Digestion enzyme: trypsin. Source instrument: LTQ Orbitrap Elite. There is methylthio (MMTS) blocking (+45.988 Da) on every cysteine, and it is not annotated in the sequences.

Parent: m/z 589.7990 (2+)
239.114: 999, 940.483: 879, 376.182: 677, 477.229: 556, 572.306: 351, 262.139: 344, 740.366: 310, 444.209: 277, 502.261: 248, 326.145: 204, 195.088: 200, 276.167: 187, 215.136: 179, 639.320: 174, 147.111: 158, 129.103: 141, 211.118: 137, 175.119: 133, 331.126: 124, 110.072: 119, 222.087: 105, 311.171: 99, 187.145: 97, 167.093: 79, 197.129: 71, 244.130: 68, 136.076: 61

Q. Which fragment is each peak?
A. 175.119 [y(1)+ +R]; 276.167 [y(2)+ +T]; 502.261 [y(4)+ +PE]; 639.320 [y(5)+ +H]; 740.366 [y(6)+ +T]; 940.483 [y(8)+ +SI]; 239.114 [b(2)+ +TH]; 326.145 [b(3)+ +S]; 211.118 [a(2)+]; 110.072 [Imm-H]

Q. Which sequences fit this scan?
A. THSITHPETR, probability 99%

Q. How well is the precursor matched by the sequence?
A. Theoretical m/z 589.7993; mass error -0.5 ppm.